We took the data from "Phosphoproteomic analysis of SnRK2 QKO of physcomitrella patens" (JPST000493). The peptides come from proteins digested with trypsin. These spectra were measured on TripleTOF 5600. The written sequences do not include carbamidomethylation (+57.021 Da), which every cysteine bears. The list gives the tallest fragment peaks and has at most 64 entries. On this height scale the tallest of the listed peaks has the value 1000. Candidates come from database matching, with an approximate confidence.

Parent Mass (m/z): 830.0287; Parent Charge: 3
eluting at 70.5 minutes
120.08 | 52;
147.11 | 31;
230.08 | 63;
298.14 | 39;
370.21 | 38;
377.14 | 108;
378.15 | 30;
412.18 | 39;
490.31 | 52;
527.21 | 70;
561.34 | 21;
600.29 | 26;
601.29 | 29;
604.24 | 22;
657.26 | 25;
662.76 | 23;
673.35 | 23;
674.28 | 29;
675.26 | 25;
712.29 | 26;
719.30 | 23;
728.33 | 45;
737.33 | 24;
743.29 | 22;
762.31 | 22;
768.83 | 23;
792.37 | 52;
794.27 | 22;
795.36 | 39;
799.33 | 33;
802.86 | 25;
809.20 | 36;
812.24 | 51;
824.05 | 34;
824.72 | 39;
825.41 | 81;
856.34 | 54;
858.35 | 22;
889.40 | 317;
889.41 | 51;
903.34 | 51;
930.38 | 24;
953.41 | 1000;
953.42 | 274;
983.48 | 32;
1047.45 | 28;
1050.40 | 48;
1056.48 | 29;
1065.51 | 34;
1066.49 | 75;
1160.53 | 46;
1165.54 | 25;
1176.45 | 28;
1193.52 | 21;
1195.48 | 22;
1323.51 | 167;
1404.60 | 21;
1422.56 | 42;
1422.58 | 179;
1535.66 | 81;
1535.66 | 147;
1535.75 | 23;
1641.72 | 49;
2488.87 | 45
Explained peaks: 953.41 y9; 1422.58 b13; 1323.51 b12; 1535.66 b14; 377.14 b3; 1066.49 y10; 230.08 b2; 856.34 y8; 120.08 F immonium; 903.34 b8; 889.41 y9-CH4SO; 1050.40 b9; 412.18 int. PEAN; 799.33 y7; 147.11 y1; 1056.48 y20(2+); 674.28 b6; 1176.45 b11-H2O; 1047.45 y20-H2O(2+); 1165.54 y11; 657.26 b6-NH3; 1404.60 b13-H2O
Call: NDFPEANDFGSEVIPGATEM(+15.99)GM(+15.99)K
ID confidence: confident, 99%
Mods: oxidation on M20 and oxidation on M22
Molecular formula: C105H158N26O40S2
Calculated monoisotopic mass: 2487.0570 Da
Mass error: +2.9 ppm